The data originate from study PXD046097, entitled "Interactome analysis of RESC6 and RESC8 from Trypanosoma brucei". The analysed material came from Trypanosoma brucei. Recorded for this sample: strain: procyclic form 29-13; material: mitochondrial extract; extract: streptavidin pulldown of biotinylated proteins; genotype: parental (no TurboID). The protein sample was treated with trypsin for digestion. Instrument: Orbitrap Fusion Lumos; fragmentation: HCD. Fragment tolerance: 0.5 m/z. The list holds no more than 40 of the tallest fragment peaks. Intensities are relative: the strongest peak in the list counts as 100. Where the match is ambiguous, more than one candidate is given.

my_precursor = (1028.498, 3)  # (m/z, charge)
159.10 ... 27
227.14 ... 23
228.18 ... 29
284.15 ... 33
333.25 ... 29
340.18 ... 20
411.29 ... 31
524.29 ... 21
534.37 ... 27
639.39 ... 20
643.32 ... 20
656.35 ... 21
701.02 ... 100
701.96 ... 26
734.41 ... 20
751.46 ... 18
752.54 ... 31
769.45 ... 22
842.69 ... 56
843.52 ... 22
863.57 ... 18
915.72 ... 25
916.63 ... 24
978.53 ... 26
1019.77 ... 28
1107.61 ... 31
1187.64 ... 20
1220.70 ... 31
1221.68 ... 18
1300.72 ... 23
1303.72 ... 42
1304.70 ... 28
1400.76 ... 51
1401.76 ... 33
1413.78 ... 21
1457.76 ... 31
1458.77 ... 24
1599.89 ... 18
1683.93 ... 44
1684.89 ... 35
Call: QNNAIDIYGTYFPEGPPVEDESLGTASAK
Match confidence: 0.90
Chemical formula: C136H203N33O49
Monoisotopic mass: 3082.4407 Da
Matched intensity: 59%
From protein: Dynein, putative (Tb11.01.5910, Q382A7)
Location: 125-153
Neutral mass: 3082.472 Da
Order not fixed by the main ion series: Q1-D6, Y8-F12, P13-E14, P17-V18, S22-L23, G24-K29
Annotation: 340.18 = b3-NH3; 411.29 = b4-NH3; 524.29 = b5-NH3; 534.37 = y6; 639.39 = b6-NH3; 656.35 = b6; 701.02 = y14^2; 734.41 = y8; 751.46 = b7-H2O; 769.45 = b7; 842.69 = y17^2 or b15^2; 863.57 = y9; 978.53 = y10; 1107.61 = y11; 1303.72 = y13; 1304.70 = y13 isotope; 1400.76 = y14 or b12; 1457.76 = y15; 1458.77 = y15 isotope; 1683.93 = y17; 1684.89 = y17 isotope